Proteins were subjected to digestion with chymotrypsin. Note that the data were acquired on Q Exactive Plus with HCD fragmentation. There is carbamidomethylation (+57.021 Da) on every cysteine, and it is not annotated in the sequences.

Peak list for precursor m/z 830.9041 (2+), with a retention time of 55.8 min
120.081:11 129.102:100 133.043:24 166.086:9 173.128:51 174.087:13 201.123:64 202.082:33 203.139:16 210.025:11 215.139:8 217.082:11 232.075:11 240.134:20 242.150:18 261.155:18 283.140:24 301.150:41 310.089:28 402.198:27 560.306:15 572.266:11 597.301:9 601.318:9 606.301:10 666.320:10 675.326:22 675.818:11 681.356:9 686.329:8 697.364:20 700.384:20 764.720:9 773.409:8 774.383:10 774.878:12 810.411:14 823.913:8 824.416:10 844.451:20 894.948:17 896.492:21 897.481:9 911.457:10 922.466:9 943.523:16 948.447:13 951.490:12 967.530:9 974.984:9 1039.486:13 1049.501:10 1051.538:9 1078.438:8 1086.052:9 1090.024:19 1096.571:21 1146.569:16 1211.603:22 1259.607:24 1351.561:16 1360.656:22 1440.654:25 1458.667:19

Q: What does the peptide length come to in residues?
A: 15 residues in total.

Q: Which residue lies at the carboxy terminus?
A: A, that is, alanine.

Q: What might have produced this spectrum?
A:
- NSVTPRLQAEDCSIA | 99%

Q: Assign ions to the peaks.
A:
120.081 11 n/a
129.102 100 n/a
133.043 24 Imm-C(cam)
166.086 9 n/a
173.128 51 n/a
174.087 13 a2
201.123 64 n/a
202.082 33 b2
203.139 16 y2
210.025 11 n/a
215.139 8 n/a
217.082 11 n/a
232.075 11 n/a
240.134 20 n/a
242.150 18 n/a
261.155 18 n/a
283.140 24 b3-18
301.150 41 b3
310.089 28 n/a
402.198 27 b4
560.306 15 n/a
572.266 11 n/a
597.301 9 b11-18^2
601.318 9 n/a
606.301 10 b11^2
666.320 10 n/a
675.326 22 n/a
675.818 11 n/a
681.356 9 n/a
686.329 8 n/a
697.364 20 n/a
700.384 20 n/a
764.720 9 n/a
773.409 8 n/a
774.383 10 n/a
774.878 12 n/a
810.411 14 n/a
823.913 8 n/a
824.416 10 n/a
844.451 20 n/a
894.948 17 n/a
896.492 21 b8
897.481 9 n/a
911.457 10 n/a
922.466 9 n/a
943.523 16 n/a
948.447 13 n/a
951.490 12 n/a
967.530 9 b9
974.984 9 n/a
1039.486 13 n/a
1049.501 10 n/a
1051.538 9 n/a
1078.438 8 n/a
1086.052 9 n/a
1090.024 19 n/a
1096.571 21 b10
1146.569 16 n/a
1211.603 22 b11
1259.607 24 y11
1351.561 16 n/a
1360.656 22 y12
1440.654 25 b13-18
1458.667 19 b13

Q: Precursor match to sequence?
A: The error is +3.0 ppm relative to the theoretical m/z of 830.9016.

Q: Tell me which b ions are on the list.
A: b2, b3, b4, b8, b9, b10, b11 and b13.

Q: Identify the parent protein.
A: Receptor-type tyrosine-protein phosphatase kappa (PTPRK, Q15262), residues 1181 to 1195.

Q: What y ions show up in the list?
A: y2, y11 and y12.